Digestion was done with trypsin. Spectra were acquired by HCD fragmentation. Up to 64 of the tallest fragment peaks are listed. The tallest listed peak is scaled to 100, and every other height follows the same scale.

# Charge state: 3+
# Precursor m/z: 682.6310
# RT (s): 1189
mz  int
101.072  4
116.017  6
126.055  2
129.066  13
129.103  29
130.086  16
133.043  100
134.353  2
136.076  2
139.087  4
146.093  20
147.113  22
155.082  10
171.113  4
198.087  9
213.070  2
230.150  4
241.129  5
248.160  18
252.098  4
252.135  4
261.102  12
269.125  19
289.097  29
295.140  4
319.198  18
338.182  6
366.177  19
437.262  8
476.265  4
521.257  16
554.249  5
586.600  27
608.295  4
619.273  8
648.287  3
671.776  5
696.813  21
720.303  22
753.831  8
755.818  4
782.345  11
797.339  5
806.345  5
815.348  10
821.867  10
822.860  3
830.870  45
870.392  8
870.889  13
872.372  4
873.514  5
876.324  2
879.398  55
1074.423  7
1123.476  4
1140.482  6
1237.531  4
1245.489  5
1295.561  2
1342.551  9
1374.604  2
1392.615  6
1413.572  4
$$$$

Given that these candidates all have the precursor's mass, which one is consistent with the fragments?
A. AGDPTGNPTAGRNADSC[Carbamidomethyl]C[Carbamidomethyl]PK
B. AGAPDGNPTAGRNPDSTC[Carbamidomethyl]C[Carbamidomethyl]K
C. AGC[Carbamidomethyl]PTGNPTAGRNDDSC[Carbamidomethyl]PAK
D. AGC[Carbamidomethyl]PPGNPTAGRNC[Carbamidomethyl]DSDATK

D (AGC[Carbamidomethyl]PPGNPTAGRNC[Carbamidomethyl]DSDATK).

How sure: confident
Annotated peaks:
y1 147.113
y2 248.160
y3 319.198
y5 521.257
y10 1123.476
y12 1295.561
y12(2+) 648.287
y13 1392.615
y13(2+) 696.813
y14(2+) 753.831
y15(2+) 782.345
y16(2+) 830.870
y17(2+) 879.398
y17(3+) 586.600
b2 129.066
b3 289.097
y1-H2O 129.103
y1-NH3 130.086
y2-H2O 230.150
y13-H2O 1374.604
y16-H2O(2+) 821.867
y17-H2O(2+) 870.392
y17-NH3(2+) 870.889
a2 101.072
a3 261.102
int. PG 155.082
int. PPG 252.135
int. PGN 269.125
int. PPGN 366.177
imm C(cam) 133.043